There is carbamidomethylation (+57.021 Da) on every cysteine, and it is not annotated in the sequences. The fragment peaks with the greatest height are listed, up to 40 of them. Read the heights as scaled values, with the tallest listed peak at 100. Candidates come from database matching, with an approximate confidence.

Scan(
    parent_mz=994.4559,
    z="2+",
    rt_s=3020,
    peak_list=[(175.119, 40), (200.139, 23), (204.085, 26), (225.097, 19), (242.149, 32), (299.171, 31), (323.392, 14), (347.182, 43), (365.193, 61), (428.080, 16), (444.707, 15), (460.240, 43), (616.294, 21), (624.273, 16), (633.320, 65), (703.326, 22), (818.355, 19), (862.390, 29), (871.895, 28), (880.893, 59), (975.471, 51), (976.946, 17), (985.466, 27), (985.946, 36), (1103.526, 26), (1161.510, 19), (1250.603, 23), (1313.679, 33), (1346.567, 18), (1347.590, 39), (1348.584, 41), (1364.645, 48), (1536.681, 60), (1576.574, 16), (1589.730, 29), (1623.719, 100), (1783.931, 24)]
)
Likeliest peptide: NLHSGDNFQLNDSEIER
Estimated confidence: 0.99
Theoretical neutral mass: 1986.9031 Da; Precursor error: -3.0 ppm; Bonds covered: 10 of 16; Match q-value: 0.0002; Species: Homo sapiens; Observed mass: 1986.897 Da; Order not shown by the fragments: N1-L2, G5-D6, N11-D12, S13-E16
Assignments:
175.119: y1+
200.139: a2+
225.097: internal HS
242.149: internal QL
347.182: b3-H2O+
365.193: b3+
616.294: y5-NH3+
624.273: b6+
633.320: y5+
862.390: y7+
871.895: y15-H2O++
880.893: y15++
975.471: y8+
985.946: p-NH3++
1103.526: y9+
1250.603: y10+
1364.645: y11+
1536.681: y13+
1623.719: y14+

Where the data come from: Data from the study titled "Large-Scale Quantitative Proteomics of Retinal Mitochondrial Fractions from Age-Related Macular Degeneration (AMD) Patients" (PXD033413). Taxonomy: Homo sapiens. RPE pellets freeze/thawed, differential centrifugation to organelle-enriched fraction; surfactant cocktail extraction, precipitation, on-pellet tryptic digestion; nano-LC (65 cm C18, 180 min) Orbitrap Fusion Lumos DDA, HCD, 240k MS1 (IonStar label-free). The protein sample was treated with trypsin for digestion. Run on Orbitrap Fusion Lumos.